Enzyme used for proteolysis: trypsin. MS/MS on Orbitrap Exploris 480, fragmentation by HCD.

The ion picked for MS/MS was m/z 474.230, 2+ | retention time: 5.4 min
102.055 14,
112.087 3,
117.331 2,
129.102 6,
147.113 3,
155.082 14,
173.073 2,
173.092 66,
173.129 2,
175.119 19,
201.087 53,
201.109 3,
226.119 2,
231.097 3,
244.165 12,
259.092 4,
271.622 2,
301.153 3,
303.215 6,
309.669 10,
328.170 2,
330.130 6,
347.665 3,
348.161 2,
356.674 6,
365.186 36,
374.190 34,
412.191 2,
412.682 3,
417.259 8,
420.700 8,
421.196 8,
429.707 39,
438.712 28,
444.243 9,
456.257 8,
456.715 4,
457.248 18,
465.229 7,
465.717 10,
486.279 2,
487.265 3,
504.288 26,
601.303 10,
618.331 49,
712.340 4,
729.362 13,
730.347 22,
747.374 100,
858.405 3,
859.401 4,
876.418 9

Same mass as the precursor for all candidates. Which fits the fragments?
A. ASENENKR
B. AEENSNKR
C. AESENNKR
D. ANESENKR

Pick B, AEENSNKR. Matching b and y ions: 5 for A, 12 for B, 8 for C and 5 for D.

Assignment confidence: very strong
Annotation: imm. E = 102.055, imm. R-NH3 = 112.087, a2+ = 173.092, y1+ = 175.119, b2+ = 201.087, int. EE-CO = 231.097, int. EE = 259.092, y5-NH3++ = 301.153, y2+ = 303.215, y5++ = 309.669, b3+ = 330.130, y6-H2O++ = 365.186, y6++ = 374.190, y3+ = 417.259, y7-H2O++ = 429.707, y7++ = 438.712, p-H2O++ = 465.229, p-NH3++ = 465.717, y4-H2O+ = 486.279, y4-NH3+ = 487.265, y4+ = 504.288, y5-NH3+ = 601.303, y5+ = 618.331, y6-H2O+ = 729.362, y6-NH3+ = 730.347, y6+ = 747.374, y7-H2O+ = 858.405, y7+ = 876.418